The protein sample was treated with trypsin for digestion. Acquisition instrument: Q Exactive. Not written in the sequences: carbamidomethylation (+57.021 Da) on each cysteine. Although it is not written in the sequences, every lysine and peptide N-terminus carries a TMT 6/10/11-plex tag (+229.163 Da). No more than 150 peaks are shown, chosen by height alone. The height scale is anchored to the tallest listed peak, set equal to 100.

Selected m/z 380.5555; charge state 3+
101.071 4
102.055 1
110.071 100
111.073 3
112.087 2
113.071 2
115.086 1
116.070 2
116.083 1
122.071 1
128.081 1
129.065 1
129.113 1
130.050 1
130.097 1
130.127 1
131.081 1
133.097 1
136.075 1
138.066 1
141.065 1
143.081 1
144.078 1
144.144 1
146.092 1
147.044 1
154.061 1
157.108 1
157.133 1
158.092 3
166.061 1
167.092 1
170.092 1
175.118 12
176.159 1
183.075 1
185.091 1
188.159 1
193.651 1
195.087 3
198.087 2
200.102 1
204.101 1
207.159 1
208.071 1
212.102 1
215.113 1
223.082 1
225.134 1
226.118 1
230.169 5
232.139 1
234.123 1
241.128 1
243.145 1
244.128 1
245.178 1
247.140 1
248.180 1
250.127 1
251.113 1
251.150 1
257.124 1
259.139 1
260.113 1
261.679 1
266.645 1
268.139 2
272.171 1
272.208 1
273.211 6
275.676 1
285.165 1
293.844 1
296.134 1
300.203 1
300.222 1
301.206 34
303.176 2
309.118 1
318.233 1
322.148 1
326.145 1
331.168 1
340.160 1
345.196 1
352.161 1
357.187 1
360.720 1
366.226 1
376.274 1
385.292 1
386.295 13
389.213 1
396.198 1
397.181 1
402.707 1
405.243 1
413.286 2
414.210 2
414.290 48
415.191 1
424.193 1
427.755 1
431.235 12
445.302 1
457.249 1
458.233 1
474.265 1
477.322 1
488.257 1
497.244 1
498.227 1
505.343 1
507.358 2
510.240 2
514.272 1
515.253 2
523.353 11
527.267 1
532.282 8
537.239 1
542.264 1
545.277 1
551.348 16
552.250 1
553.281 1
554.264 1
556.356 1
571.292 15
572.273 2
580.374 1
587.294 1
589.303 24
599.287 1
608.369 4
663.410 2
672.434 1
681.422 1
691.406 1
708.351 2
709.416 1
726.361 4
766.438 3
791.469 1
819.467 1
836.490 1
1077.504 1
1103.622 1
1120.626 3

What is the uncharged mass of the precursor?
Take the m/z, subtract 1.00728, multiply what remains by 3, and you get 1138.645 Da.

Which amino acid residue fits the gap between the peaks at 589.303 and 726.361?
Difference 137.058, in line with histidine (H) (residue mass 137.059).

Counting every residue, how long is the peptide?
Number of residues: 9.

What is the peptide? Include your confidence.
AIHGTGAQR
Estimated confidence: very strong

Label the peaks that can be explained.
Imm-Q	101.071
Imm-H	110.071
Imm-H iso1	111.073
Imm-R-NH3	112.087
internal-GA	129.065
Imm-R	129.113
y1-H2O	157.108
y1-NH3	158.092
internal-HG-CO	167.092
y1	175.118
internal-HG	195.087
internal-AQ	200.102
cleaved tag	230.169
internal-IH	251.150
internal-GAQ	257.124
y5++	266.645
a1	273.211
y2-H2O	285.165
internal-HGT	296.134
b1	301.206
y2	303.176
y3-NH3	357.187
a2	386.295
y4-NH3	414.210
b2	414.290
y4	431.235
b8-H2O++	474.265
y5-H2O	514.272
y5-NH3	515.253
a3	523.353
y5	532.282
b3	551.348
y6-H2O	571.292
y6-NH3	572.273
a4	580.374
y6	589.303
b4	608.369
a5	681.422
b5-H2O	691.406
y7-H2O	708.351
b5	709.416
y7	726.361
b6	766.438
b7-H2O	819.467

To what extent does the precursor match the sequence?
The deviation from the calculated m/z of 380.5543 is +3.2 ppm.

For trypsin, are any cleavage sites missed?
No, none.

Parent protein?
Uncharacterized protein (NEMVEDRAFT_v1g110064, A7S9M0), residues 135 to 143.